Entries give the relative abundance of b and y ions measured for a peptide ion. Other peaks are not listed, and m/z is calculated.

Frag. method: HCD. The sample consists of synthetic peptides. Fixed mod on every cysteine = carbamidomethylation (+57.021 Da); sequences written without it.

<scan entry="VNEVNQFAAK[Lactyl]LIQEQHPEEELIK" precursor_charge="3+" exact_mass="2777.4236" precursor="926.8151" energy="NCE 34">
<mz_array>343.161 857.461 214.119 1492.764 994.520 1379.680 1251.622 1605.848 147.113 939.004 974.523 442.230 1122.579 903.486 373.281 746.886 803.428 260.197 1805.964 1048.057 502.324 1877.001 631.366 556.273 690.344 1169.108 760.409 684.331 1948.039 1112.086 1283.163 902.437 497.764</mz_array>
<intensity_array>100 73 66 31 24 23 22 21 16 13 11 11 11 9 9 9 9 9 8 8 7 7 6 5 5 5 4 4 3 2 2 2 1</intensity_array>
<ann>"b3" "y7" "b2" "y12" "y8" "y11" "y10" "y13" "y1" "y15^2" "y16^2" "b4" "y9" "y14^2" "y3" "y12^2" "y13^2" "y2" "y14" "y17^2" "y4" "y15" "y5" "b5" "y11^2" "y19^2" "y6" "b6" "y16" "y18^2" "y21^2" "b8" "y8^2"</ann>
</scan>

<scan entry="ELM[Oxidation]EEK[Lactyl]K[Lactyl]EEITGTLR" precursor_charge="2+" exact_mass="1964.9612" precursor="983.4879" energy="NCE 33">
<mz_array>918.489 1118.605 175.119 547.320 1318.721 446.272 660.404 1447.764 789.446 1576.806 288.203 390.169</mz_array>
<intensity_array>100 97 65 64 62 37 32 31 29 26 21 14</intensity_array>
<ann>"y8" "y9" "y1" "y5" "y10" "y4" "y6" "y11" "y7" "y12" "y2" "b3"</ann>
</scan>

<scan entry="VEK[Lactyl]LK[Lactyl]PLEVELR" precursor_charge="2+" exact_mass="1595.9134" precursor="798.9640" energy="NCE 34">
<mz_array>855.493 429.234 1055.609 1168.694 288.203 175.119 516.314 229.118 1368.810 542.318 417.246 528.308 645.357 758.441 839.487 428.250 742.435</mz_array>
<intensity_array>100 39 34 23 10 10 7 7 6 5 3 3 3 2 1 1 1</intensity_array>
<ann>"y7" "b3" "y8" "y9" "y2" "y1" "y4" "b2" "y10" "b4" "y3" "y8^2" "y5" "y6" "b6" "y7^2" "b5"</ann>
</scan>

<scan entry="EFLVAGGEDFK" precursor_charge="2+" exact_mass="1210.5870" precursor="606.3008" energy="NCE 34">
<mz_array>723.331 277.118 652.294 822.399 294.181 935.483 390.202 409.208 595.272 147.113 538.251 489.271 1082.552 298.140 411.703</mz_array>
<intensity_array>100 61 51 49 33 25 18 13 9 7 3 1 1 1 1</intensity_array>
<ann>"y7" "b2" "y6" "y8" "y2" "y9" "b3" "y3" "y5" "y1" "y4" "b4" "y10" "y5^2" "y8^2"</ann>
</scan>

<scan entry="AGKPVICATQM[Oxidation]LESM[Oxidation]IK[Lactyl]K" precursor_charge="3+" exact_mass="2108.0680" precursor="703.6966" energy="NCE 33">
<mz_array>694.380 823.423 347.229 936.507 566.366 147.113 1083.542 453.282 460.313 257.161 607.348 1211.601 542.275 354.214 468.757 1312.649 129.066 881.930 797.434 412.215 1383.686 283.687 656.828 643.833</mz_array>
<intensity_array>100 95 90 75 75 55 40 31 29 22 14 10 9 6 6 6 5 5 5 4 4 3 3 3</intensity_array>
<ann>"y5" "y6" "y2" "y7" "b6" "y1" "y8" "b5" "y3" "b3" "y4" "y9" "y8^2" "b4" "y7^2" "y10" "b2" "b16^2" "b8" "y6^2" "y11" "b6^2" "y10^2" "b12^2"</ann>
</scan>

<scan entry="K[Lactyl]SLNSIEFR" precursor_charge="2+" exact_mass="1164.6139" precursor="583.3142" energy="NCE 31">
<mz_array>878.473 965.505 765.389 651.346 288.155 322.187 175.119 401.239 451.230 564.314 515.282 258.145 602.314 439.740 715.398 483.256 358.203</mz_array>
<intensity_array>100 89 81 54 50 48 28 25 25 19 8 3 2 1 1 1 1</intensity_array>
<ann>"y7" "y8" "y6" "y5" "b2" "y2" "y1" "b3" "y3" "y4" "b4" "b4^2" "b5" "y7^2" "b6" "y8^2" "b6^2"</ann>
</scan>

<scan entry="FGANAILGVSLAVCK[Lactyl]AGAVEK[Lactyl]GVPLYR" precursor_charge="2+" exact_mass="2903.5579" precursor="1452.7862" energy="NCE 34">
<mz_array>548.319 461.214 1260.695 175.119 904.525 574.298 704.409 1331.732 276.134 1033.568 390.177 205.097 338.182 843.472</mz_array>
<intensity_array>100 36 29 26 25 25 21 19 17 16 15 14 13 12</intensity_array>
<ann>"y4" "b5" "y11" "y1" "y7" "b6" "y6" "y12" "b3" "y8" "b4" "b2" "y2" "b9"</ann>
</scan>

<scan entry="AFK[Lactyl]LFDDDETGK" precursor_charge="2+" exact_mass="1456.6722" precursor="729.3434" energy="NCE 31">
<mz_array>419.229 204.134 147.113 926.374 1039.458 305.182 219.113 664.278 549.251 434.225 1239.574 779.305 532.313 1153.505 577.256 1254.552 397.708 909.435 520.233</mz_array>
<intensity_array>100 77 65 62 43 36 31 27 23 19 16 16 6 3 2 2 2 1 1</intensity_array>
<ann>"b3" "y2" "y1" "y8" "y9" "y3" "b2" "y6" "y5" "y4" "y10" "y7" "b4" "b9" "b9^2" "b10" "b6^2" "b7" "y9^2"</ann>
</scan>

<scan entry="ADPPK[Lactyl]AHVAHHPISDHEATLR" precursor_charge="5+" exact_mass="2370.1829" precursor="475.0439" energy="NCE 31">
<mz_array>569.796 187.071 175.119 460.288 380.200 589.330 363.698 696.696 389.251 425.886 638.326 521.270 928.448 464.728 471.573 528.274 495.252 726.389 1041.532 1138.585 742.374 288.203 573.961 706.855 295.169 421.212 664.345 284.124 860.437 841.416 895.956</mz_array>
<intensity_array>100 84 66 61 58 47 33 31 26 25 22 21 21 19 17 12 11 11 7 7 6 5 5 5 4 3 2 2 2 2 1</intensity_array>
<ann>"y10^2" "b2" "y1" "y4" "y10^3" "y5" "y6^2" "y18^3" "y3" "y11^3" "y11^2" "y9^2" "y8" "y8^2" "y12^3" "y14^3" "y13^3" "y6" "y9" "y10" "y13^2" "y2" "y15^3" "y12^2" "y5^2" "y7^2" "y17^3" "b3" "y15^2" "y7" "y16^2"</ann>
</scan>

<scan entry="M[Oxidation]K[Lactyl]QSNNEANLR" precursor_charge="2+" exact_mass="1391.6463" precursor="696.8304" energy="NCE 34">
<mz_array>917.444 1045.502 348.159 175.119 473.283 830.411 716.369 476.217 402.246 1245.618 288.203 602.326 523.255</mz_array>
<intensity_array>100 94 44 29 28 25 23 15 15 11 10 8 4</intensity_array>
<ann>"y8" "y9" "b2" "y1" "y4" "y7" "y6" "b3" "y3" "y10" "y2" "y5" "y9^2"</ann>
</scan>

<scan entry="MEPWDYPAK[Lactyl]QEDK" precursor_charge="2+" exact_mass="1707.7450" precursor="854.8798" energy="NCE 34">
<mz_array>887.447 1165.537 1050.510 1351.616 719.357 147.113 261.090 519.241 724.838 1448.669 262.140 790.394 391.182 358.143 525.759</mz_array>
<intensity_array>100 47 39 20 17 16 13 13 10 10 9 8 3 3 2</intensity_array>
<ann>"y7" "y9" "y8" "y10" "y5" "y1" "b2" "y4" "y11^2" "y11" "y2" "y6" "y3" "b3" "y8^2"</ann>
</scan>

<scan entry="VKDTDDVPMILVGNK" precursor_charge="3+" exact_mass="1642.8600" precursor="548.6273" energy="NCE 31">
<mz_array>530.330 417.246 674.299 643.414 318.177 436.257 871.507 773.368 774.454 337.653 147.113 1001.461 343.198 559.272 261.156 444.245 322.211 692.363 435.714 1114.545 280.140 265.668 557.776 209.126 543.305 870.420</mz_array>
<intensity_array>100 87 82 64 59 58 54 53 37 21 18 15 14 10 10 9 8 7 5 4 4 3 2 2 1 1</intensity_array>
<ann>"y5" "y4" "b6" "y6" "y3" "y8^2" "y8" "b7" "y7" "b6^2" "y1" "b9" "b3" "b5" "y2" "b4" "y6^2" "b13^2" "b8^2" "b10" "b5^2" "y5^2" "b10^2" "y4^2" "y10^2" "b8"</ann>
</scan>